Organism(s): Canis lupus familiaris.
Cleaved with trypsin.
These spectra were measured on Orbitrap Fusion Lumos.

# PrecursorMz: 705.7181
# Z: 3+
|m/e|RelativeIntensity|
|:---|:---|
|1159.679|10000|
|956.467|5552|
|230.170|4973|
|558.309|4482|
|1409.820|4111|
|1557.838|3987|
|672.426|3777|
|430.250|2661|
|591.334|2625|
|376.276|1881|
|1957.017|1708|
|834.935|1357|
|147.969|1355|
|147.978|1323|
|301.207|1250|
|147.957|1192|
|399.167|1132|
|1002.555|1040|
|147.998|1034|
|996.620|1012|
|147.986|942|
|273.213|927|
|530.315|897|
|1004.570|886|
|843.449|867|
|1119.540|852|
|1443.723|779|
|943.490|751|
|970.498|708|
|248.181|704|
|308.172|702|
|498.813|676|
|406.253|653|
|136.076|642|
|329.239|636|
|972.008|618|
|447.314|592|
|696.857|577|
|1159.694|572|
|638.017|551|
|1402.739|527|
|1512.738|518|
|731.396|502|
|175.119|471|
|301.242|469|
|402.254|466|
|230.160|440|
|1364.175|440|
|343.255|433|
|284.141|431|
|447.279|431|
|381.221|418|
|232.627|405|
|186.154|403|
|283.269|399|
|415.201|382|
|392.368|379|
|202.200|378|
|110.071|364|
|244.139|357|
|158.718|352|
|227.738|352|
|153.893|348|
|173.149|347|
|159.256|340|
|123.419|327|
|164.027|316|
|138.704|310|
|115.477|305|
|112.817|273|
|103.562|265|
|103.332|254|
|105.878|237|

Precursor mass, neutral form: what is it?
Taking the proton mass 1.00728 off the m/z and then multiplying by 3 gives 2114.132 Da.

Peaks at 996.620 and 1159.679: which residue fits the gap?
The distance between the peaks is 163.059, which fits the residue mass of tyrosine (Y), 163.063.

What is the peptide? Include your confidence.
* (tmt)-AEQPWDYPARPQAK(tmt) - confident

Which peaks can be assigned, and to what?
mz,ion
376.276,y1+
447.314,y2+
672.426,y4+
996.620,y7+
498.813,y7++
1159.679,y8+
1557.838,y11+
843.449,y12++
301.207,b1+
430.250,b2+
558.309,b3+
956.467,b6+
1119.540,b7+
1443.723,b10+
406.253,y5-NH3++
273.213,a1+
402.254,a2+
530.315,a3+
284.141,internal PW
399.167,internal PWD
136.076,Y immonium
230.170,whole tag